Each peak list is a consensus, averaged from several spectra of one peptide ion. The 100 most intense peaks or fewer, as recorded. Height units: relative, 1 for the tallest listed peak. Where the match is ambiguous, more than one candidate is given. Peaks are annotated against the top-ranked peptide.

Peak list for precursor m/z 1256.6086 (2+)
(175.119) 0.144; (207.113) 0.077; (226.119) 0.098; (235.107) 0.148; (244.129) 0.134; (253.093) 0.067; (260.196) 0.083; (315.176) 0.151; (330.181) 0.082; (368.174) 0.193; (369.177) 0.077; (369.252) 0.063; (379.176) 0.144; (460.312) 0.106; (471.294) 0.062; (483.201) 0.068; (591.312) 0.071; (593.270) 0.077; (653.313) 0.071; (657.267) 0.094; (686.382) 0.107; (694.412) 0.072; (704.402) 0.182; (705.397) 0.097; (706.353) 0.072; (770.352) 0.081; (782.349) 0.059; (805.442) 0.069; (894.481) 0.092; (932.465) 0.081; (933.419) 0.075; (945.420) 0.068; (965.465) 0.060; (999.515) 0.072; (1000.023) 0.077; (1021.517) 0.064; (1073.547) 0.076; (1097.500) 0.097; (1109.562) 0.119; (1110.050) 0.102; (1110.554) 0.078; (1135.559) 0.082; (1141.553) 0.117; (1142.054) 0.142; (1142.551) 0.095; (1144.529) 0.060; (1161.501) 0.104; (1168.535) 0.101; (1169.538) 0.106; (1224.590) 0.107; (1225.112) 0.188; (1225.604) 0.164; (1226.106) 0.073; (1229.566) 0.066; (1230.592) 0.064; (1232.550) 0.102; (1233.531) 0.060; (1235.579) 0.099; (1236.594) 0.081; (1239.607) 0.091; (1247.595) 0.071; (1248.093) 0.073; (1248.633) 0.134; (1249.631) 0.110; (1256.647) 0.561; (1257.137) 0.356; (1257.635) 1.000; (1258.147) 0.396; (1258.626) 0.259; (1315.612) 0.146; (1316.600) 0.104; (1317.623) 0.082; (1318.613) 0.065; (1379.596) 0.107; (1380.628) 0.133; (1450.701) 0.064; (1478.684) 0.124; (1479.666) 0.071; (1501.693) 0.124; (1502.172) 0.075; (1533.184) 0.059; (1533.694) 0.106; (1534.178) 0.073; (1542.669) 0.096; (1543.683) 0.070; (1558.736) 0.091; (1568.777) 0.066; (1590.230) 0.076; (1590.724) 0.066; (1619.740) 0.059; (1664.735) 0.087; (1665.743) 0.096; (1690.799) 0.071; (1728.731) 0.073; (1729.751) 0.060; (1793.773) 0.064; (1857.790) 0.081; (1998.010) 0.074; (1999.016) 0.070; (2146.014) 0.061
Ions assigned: y2 = 260.196 | y4 = 460.312 | y6 = 694.412 | y8 = 894.481 | y20++ = 1141.553 | b3 = 368.174 | b4 = 483.201 | b6 = 653.313 | b7 = 782.349 | b8 = 945.420 | y7-H2O = 805.442 | y20-CH4SO++ = 1109.562 | precursor-H2O++ = 1247.595 | b3 13C = 369.177 | y20-CH4SO++ 13C = 1110.050 | y20-CH4SO++ 13C2 = 1110.554 | y20++ 13C = 1142.054 | y20++ 13C2 = 1142.551 | precursor-H2O++ 13C = 1248.093
Best candidate: MVHN[+0.9840]GIEYGDM[+15.9949]QLIAEAYSLLK (near certain, 99%)
PTMs: deamidation on N4 and oxidation on M11; Calculated monoisotopic mass: 2511.2025 Da; Matched intensity: 16%; Bond coverage: 10 of 21; Stretches of unproven order: M1-V2, G5-I6, G9-I14, A15-E16, A17-Y18, S19-L20, L21-K22

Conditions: The sample comes from Escherichia coli. MS2 fragmentation method: HCD.